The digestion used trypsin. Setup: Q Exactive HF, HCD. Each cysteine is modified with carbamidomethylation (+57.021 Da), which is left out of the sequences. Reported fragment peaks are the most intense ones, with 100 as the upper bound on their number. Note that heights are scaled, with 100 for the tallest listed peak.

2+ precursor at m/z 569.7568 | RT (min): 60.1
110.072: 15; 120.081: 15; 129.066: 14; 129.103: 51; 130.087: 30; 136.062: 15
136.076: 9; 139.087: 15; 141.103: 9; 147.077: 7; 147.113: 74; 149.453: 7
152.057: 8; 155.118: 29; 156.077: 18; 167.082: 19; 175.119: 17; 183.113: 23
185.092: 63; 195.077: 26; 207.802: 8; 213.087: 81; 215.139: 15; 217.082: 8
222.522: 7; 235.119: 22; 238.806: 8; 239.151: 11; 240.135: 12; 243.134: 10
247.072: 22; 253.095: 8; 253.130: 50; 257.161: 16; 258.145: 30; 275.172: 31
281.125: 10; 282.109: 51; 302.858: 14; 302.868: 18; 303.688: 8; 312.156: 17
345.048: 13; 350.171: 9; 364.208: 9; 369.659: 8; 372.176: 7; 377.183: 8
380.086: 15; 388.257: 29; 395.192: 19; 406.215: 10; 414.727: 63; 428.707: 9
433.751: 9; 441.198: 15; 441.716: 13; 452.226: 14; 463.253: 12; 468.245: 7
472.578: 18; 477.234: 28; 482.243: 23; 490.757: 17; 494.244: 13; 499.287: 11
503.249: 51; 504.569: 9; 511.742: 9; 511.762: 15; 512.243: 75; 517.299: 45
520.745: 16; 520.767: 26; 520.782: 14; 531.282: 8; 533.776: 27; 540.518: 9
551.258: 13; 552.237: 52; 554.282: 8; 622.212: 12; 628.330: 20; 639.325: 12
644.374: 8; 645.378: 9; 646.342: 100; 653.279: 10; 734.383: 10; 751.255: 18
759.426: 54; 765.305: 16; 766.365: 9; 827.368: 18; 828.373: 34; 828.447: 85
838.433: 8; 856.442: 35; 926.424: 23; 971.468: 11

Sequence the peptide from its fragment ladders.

The precursor at m/z 569.7568, charge 2+, has a neutral mass of 1137.499 Da.

Here is the y series, read from the C-terminus and starting from water plus a proton (19.018):
y1 147.113: +128.095 = K
y2 275.172: +128.059 = Q
y3 388.257: +113.085 = L/I
y4 517.299: +129.042 = E
y5 646.342: +129.043 = E
y6 759.426: +113.084 = L/I
y7 926.424: +166.998 = S(+79.97)
From the final y ion to the whole peptide (MH+): 212.08 = a gap, perhaps D + P

With a proton (1.007) as the starting point, the b ladder from the N-terminus reads:
b2 213.087: +212.080 = a gap, perhaps D + P
b3 380.086: +166.999 = S(+79.97)
b5 622.212: +242.126 = a gap, perhaps E + L/I, or K + N
b6 751.255: +129.043 = E
From the final b ion to the full peptide (MH+, water subtracted): 369.24 = a gap, not read here

Together the steps give [212.080]S[+79.9663]LEELQK, with each open stretch written as its mass. Each L may be isoleucine.

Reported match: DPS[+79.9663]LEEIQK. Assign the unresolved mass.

DP weighs 212.080, for the gap of 212.080.
Calculated mass 1137.495 Da; observed 1137.499 Da.

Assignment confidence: near certain
Peak labels:
  147.113 y1
  275.172 y2
  388.257 y3
  517.299 y4
  646.342 y5
  759.426 y6
  926.424 y7
  512.243 y8^2+
  213.087 b2
  380.086 b3
  622.212 b5
  751.255 b6
  129.103 y1-H2O
  130.087 y1-NH3
  257.161 y2-H2O
  258.145 y2-NH3
  499.287 y4-H2O
  628.330 y5-H2O
  828.447 y7-H3PO4
  414.727 y7-H3PO4^2+
  463.253 y8-H3PO4^2+
  195.077 b2-H2O
  282.109 b3-H3PO4
  395.192 b4-H3PO4
  653.279 b6-H3PO4
  766.365 b7-H3PO4
  185.092 a2
  520.767 parent-H3PO4^2+
  215.139 internal-LE-CO
  243.134 internal-LE
  372.176 internal-LEE